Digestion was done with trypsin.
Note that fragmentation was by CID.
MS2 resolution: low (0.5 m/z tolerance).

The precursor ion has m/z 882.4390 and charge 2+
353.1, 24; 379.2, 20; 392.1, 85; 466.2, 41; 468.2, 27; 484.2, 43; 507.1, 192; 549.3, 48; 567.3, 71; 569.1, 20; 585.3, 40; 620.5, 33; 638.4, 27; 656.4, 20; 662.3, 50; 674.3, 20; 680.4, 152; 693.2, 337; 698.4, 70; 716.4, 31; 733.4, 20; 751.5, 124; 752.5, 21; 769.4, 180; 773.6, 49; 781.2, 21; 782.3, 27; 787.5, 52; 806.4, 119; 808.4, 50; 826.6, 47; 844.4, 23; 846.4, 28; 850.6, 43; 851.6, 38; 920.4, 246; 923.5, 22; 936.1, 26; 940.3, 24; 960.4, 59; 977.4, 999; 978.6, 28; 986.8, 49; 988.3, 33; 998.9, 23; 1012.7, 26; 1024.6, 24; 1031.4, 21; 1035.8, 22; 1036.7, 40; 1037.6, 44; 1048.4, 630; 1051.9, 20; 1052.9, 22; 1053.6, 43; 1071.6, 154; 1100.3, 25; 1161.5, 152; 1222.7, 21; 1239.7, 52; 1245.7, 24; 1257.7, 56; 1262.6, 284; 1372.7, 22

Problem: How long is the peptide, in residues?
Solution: Residue count: 16.

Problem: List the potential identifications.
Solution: SLTSITLAGNLWDC(+57.02)GR
How sure: very strong, 99%

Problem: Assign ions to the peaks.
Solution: 392.1 = y3, 484.2 = b5-H2O, 507.1 = y4, 585.3 = b6-H2O, 693.2 = y5, 698.4 = b7-H2O, 716.4 = b7, 769.4 = b8-H2O, 782.3 = y14++, 787.5 = b8, 806.4 = y6, 844.4 = b9, 920.4 = y7, 960.4 = y8-NH3, 977.4 = y8, 1031.4 = y9-NH3, 1048.4 = y9, 1053.6 = b11-H2O, 1071.6 = b11, 1161.5 = y10, 1239.7 = b12-H2O, 1257.7 = b12, 1262.6 = y11, 1372.7 = b13